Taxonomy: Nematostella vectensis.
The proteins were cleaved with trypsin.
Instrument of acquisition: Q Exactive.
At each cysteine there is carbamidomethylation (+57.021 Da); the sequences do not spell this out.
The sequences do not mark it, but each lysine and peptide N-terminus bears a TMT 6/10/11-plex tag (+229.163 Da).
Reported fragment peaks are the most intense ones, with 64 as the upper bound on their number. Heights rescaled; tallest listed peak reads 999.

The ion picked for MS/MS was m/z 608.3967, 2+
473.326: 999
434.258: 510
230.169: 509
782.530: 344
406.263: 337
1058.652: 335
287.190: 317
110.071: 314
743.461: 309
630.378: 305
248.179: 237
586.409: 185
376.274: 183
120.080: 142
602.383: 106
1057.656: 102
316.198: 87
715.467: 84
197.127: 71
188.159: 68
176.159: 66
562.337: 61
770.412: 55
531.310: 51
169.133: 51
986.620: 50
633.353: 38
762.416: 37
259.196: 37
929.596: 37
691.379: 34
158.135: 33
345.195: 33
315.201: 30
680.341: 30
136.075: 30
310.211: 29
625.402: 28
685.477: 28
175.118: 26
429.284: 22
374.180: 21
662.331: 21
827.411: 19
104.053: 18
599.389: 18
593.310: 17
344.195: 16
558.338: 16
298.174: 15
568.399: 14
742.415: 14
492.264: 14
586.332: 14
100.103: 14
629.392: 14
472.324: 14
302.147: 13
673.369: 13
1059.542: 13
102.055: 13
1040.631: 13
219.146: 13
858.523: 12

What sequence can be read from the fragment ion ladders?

Precursor m/z 608.3967 at 2+ works out to 1214.779 Da neutral mass.

From a start of water plus a proton (19.018), the y ions read from the C-terminal end:
y1 376.274: +357.256 = K(+229.16)
y2 473.326: +97.052 = P
y3 586.409: +113.083 = L/I
y4 685.477: +99.068 = V
y5 782.530: +97.053 = P
y6 929.596: +147.066 = F
Last y -> MH+ (whole peptide): 286.19 = G with the terminal +229.16

b ladder, read from the N-terminal end, beginning with a proton (1.007):
b1 287.190: +286.183 = G with the terminal +229.16
b2 434.258: +147.068 = F
b3 531.310: +97.052 = P
b4 630.378: +99.068 = V
b5 743.461: +113.083 = L/I
What is left from the last b ion to MH+ less water: 454.31 = a gap that may be K(+229.16) + P (this step gives no order)

Spectrum assigned to GFPVLPK (calc. 1214.779 Da). Caveat: nothing in these steps tells L from I.

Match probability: 99%
Marked peaks: 120.080 is immonium F; 169.133 is int PV-CO; 197.127 is int PV; 230.169 is whole tag; 259.196 is a1; 287.190 is b1; 310.211 is int PVL; 344.195 is int FPV; 376.274 is y1; 406.263 is a2; 434.258 is b2; 473.326 is y2; 531.310 is b3; 568.399 is y3-H2O; 586.409 is y3; 599.389 is precursor-H2O^2; 602.383 is a4; 630.378 is b4; 685.477 is y4; 715.467 is a5; 743.461 is b5; 782.530 is y5; 929.596 is y6